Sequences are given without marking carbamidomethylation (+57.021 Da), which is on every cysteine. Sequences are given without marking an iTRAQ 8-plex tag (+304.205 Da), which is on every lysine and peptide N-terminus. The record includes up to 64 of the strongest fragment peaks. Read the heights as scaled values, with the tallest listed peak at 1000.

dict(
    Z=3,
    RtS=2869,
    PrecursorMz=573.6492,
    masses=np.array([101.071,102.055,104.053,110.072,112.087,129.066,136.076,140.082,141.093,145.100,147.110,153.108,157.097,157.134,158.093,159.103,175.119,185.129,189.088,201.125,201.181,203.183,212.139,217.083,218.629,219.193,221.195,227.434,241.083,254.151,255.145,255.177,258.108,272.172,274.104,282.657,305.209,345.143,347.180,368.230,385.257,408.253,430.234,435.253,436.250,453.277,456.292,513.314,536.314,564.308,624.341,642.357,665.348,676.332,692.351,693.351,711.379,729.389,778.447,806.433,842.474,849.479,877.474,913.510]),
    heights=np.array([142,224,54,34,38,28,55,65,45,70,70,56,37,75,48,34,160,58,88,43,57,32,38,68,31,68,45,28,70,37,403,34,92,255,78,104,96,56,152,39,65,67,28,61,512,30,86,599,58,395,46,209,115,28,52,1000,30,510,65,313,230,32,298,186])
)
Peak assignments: y1 +R 175.119 | y2 +P 272.172 | y3 +L 385.257 | y4 +A 456.292 | y5 +G 513.314 | y6 +E 642.357 | y7 +S 729.389 | y8 +L 842.474 | y9 +A 913.510 | b1 +M 436.250 | b2 +Q 564.308 | b3 +E 693.351 | b4 +L 806.433 | b5 +A 877.474 | y1-17 158.093 | y2-17 255.145 | y3-17 368.230 | y6-18 624.341 | y7-18 711.379 | b3-17 676.332 | a1 408.253 | a2 536.314 | a4 778.447 | a5 849.479 | int. GA 129.066 | int. LA-28 157.134 | int. LA 185.129 | int. SE-28 189.088 | int. LS 201.125 | int. SE 217.083 | int. QE 258.108 | int. SEG 274.104 | int. SEGA 345.143 | imm Q 101.071 | imm E 102.055 | imm M 104.053 | imm R-17 112.087
ID: MQELALSEGALPR (near certain, 99%)
Molecular formula: C67[13C]7H127N20[15N]O23S
Monoisotopic mass: 1717.9340 Da
Matched intensity: 81%
Measured neutral mass: 1717.926 Da
Order taken from the database: none

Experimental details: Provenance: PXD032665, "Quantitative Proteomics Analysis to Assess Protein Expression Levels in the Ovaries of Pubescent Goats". This one is from Capra hircus. Sample conditions: strain: Anhui white goat; material: ovary; itraq mix: prepubertal and pubertal ovaries. The protease here was trypsin. Acquired on Q Exactive HF.